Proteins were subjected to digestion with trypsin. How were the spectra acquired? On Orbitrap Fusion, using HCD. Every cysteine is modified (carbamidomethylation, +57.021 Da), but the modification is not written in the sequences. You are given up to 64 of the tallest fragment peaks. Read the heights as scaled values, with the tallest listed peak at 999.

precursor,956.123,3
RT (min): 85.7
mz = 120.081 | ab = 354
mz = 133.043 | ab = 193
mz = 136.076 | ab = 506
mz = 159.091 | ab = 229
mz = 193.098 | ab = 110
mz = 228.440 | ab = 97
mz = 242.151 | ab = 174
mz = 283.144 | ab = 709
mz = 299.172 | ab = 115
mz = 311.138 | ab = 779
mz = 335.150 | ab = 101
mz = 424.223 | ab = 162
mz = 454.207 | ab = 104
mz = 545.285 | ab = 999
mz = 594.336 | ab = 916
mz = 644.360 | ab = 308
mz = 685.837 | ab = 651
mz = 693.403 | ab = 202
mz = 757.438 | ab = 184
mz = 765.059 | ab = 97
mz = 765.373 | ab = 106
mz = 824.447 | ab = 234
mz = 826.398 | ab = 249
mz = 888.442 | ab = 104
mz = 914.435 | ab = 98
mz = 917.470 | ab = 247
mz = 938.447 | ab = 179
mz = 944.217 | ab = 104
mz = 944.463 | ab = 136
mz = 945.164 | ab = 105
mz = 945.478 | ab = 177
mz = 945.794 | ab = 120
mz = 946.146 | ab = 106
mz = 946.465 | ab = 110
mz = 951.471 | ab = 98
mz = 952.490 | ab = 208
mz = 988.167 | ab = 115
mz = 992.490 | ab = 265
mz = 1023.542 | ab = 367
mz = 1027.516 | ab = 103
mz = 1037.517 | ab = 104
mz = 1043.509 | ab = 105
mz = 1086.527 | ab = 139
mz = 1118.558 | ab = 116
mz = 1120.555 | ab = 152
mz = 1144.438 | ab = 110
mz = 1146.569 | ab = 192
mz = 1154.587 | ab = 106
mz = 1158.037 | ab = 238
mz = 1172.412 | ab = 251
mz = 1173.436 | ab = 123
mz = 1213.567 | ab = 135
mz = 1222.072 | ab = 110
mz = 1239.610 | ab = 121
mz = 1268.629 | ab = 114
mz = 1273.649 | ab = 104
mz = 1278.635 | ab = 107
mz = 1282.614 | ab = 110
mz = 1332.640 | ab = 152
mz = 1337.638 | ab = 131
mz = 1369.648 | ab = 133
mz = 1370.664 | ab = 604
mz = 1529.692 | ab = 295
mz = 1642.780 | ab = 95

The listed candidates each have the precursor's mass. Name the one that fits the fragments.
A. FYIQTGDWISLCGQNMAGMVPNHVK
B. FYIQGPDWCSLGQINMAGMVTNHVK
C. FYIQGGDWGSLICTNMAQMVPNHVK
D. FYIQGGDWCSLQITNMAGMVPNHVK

Candidate C.

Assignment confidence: secure, 99%
Marked peaks: 594.336 [y5], 693.403 [y6 +V], 824.447 [y7 +M], 952.490 [y8 +Q], 1023.542 [y9 +A], 1154.587 [y10 +M], 1268.629 [y11 +N], 1369.648 [y12 +T], 1529.692 [y13 +C], 1642.780 [y14 +I], 1043.509 [y18 2+], 1158.037 [y21 2+ +GGD], 1222.072 [y22 2+ +Q], 1278.635 [y23 2+ +I], 311.138 [b2 +FY], 424.223 [b3 +I], 1337.638 [b12], 1213.567 [y22-NH3 2+], 283.144 [a2], 242.151 [int(IQ)], 299.172 [int(IQG)], 120.081 [imm F], 133.043 [imm C(cam)], 136.076 [imm Y], 159.091 [imm W]